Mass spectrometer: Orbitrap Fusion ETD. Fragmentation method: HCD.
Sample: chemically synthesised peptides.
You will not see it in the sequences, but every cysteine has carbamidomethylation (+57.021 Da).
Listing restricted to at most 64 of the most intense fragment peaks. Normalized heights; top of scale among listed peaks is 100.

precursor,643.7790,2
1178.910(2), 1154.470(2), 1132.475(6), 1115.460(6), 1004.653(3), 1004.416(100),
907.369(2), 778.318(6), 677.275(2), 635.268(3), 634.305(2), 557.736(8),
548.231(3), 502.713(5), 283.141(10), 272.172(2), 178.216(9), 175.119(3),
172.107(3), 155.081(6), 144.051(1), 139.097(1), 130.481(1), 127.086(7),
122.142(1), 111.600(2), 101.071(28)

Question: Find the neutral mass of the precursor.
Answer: The value is 1285.543 Da, the product of (m/z − 1.00728) and 2.

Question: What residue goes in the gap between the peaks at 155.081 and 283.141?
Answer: The match is glutamine (Q): gap 128.060, residue mass 128.059.

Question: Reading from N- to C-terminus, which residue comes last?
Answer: R (arginine).

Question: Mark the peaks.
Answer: 175.119 is y1 +R; 548.231 is y4 +EED; 677.275 is y5 +E; 778.318 is y6 +T; 907.369 is y7 +E; 1004.416 is y8 +P; 502.713 is y8^2; 1132.475 is y9 +Q; 155.081 is b2 +GP; 283.141 is b3 +Q; 1115.460 is y9-NH3; 557.736 is y9-H2O^2; 127.086 is a2; 635.268 is precursor-NH3^2; 101.071 is imm Q

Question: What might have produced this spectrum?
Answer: GPQPETEEEDR (confidence 99%)

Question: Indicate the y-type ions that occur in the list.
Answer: y1, y4, y5, y6, y7, y8 and y9.

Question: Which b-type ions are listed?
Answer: b2 and b3.

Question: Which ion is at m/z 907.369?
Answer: m/z 907.369 corresponds to y7, i.e. the last 7 residues (ETEEEDR), charge 1+.